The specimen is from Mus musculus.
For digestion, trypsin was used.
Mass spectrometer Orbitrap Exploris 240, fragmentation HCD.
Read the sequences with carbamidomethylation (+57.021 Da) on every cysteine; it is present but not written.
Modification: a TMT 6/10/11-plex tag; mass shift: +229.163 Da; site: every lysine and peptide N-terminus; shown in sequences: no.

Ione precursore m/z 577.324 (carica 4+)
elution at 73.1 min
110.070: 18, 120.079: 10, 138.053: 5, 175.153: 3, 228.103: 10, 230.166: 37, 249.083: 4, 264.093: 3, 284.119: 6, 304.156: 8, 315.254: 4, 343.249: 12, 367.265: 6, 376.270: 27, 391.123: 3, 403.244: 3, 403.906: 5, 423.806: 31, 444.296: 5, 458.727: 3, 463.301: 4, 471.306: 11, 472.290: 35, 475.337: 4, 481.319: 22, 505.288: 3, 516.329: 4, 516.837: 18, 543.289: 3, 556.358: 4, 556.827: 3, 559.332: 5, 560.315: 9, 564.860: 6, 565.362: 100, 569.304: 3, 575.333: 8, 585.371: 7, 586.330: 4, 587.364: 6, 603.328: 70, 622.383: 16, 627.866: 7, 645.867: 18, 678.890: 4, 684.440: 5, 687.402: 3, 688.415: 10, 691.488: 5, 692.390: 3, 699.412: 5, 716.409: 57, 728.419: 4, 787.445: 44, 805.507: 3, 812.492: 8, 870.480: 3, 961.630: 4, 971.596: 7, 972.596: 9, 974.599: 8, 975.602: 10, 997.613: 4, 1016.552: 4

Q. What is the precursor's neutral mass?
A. A neutral mass of 2305.267 Da follows from (m/z − 1.00728) × 4.

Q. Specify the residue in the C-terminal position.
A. Lysine, K.

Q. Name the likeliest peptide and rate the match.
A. LEMIAM[Oxidation]ENPADLKK
Probability: 99%

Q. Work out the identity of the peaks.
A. 376.27 [y(1)]; 367.27 [y(2)++]; 423.81 [y(3)++]; 961.63 [y(4)]; 481.32 [y(4)++]; 516.84 [y(5)++]; 565.36 [y(6)++]; 622.38 [y(7)++]; 343.25 [b(1)]; 472.29 [b(2)]; 603.33 [b(3)]; 716.41 [b(4)]; 787.45 [b(5)]; 556.36 [y(6)-H2O++]; 870.48 [b(6)-CH4SO]; 315.25 [a(1)]; 444.30 [a(2)]; 575.33 [a(3)]; 688.42 [a(4)]; 284.12 [int PAD]; 391.12 [int M[Oxidation]EN]; 230.17 [whole tag]